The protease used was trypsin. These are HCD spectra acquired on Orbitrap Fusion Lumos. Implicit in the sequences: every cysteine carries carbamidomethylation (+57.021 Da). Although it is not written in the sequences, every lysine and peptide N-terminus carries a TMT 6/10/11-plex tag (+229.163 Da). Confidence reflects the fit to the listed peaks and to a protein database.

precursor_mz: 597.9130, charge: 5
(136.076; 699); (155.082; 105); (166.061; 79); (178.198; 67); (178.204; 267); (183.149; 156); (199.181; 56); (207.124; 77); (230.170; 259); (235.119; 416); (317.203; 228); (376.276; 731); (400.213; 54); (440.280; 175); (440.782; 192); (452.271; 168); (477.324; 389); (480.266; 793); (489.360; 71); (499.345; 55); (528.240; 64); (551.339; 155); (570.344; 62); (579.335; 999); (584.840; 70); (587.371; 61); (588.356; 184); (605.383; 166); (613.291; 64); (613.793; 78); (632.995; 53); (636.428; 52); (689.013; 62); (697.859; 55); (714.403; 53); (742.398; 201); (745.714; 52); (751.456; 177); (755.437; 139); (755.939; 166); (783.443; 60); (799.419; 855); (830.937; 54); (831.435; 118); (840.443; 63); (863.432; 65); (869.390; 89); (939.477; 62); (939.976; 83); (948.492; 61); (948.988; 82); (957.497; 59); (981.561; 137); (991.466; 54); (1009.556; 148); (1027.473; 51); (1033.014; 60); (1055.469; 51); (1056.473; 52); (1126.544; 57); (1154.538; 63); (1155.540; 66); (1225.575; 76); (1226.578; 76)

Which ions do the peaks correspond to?
136.08 immonium Y | 155.08 internal GP | 207.12 internal PH-CO | 230.17 intact tag | 235.12 internal PH | 317.20 b1 | 376.28 y1 | 452.27 a2 | 477.32 y2 | 480.27 b2 | 551.34 a3 | 579.34 b3 | 587.37 y3-H2O | 588.36 y3-NH3 | 605.38 y3 | 714.40 a4 | 742.40 b4 | 799.42 b5 | 863.43 y12-NH3++ | 939.48 b14++ | 939.98 b14++ M+1 | 981.56 a7 | 1009.56 b7

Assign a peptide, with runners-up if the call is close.
1. SYVYGPIPHTFDRDWVAM[Oxidation]QTK (0.99)

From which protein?
Cytochrome c oxidase subunit 4 isoform 1, mitochondrial (Cox4i1, P19783), residues 123 to 143.